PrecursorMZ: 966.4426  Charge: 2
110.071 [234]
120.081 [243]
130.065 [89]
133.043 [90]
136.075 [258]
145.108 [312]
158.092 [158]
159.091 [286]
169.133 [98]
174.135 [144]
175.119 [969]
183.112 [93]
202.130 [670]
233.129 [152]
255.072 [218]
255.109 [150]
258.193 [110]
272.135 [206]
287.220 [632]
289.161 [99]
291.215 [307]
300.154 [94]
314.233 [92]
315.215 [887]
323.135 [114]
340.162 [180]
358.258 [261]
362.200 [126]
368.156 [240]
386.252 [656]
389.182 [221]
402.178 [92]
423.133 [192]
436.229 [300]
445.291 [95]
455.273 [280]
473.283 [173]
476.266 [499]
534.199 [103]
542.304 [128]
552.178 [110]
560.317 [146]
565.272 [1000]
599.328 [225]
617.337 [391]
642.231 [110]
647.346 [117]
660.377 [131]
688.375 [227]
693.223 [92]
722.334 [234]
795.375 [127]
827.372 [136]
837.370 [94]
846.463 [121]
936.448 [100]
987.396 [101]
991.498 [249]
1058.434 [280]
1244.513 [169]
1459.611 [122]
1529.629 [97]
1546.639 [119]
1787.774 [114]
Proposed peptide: [iTRAQ4plex]-GLASSGAWAC[Carbamidomethyl]FDEFNR (99%)
Mods: an iTRAQ 4-plex tag on the N-terminus and carbamidomethylation on C10
Chemical formula: C82[13C]3H122N23[15N]O26S
Monoisotopic mass: 1930.8754 Da
Precursor mass error: -2.4 ppm
Bond coverage: 14 of 15
Protein match: Dynein axonemal heavy chain 12 (Dnah12, Q3V0Q1)
Residues: 1292-1307
Peaks accounted for:
* 120.081 = imm(F)
* 133.043 = imm(C(cam))
* 145.108 = cleaved tag
* 158.092 = y1-NH3
* 159.091 = imm(W)
* 174.135 = a1
* 175.119 = y1
* 202.130 = b1
* 272.135 = y2-NH3
* 287.220 = a2
* 289.161 = y2
* 315.215 = b2
* 358.258 = a3
* 386.252 = b3
* 402.178 = int(SGAW)
* 423.133 = int(C[Carbamidomethyl]FD)
* 436.229 = y3
* 445.291 = a4
* 455.273 = b4-H2O
* 473.283 = b4
* 542.304 = b5-H2O
* 552.178 = int(C[Carbamidomethyl]FDE)
* 560.317 = b5
* 565.272 = y4
* 599.328 = b6-H2O
* 617.337 = b6
* 660.377 = a7
* 688.375 = b7
* 827.372 = y6
* 987.396 = y7
* 1058.434 = y8
* 1244.513 = y9
* 1459.611 = y12
* 1546.639 = y13

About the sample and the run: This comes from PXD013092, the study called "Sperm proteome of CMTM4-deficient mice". Species of origin: Mus musculus. For digestion, trypsin was used. Measurements were performed with Q Exactive as the instrument.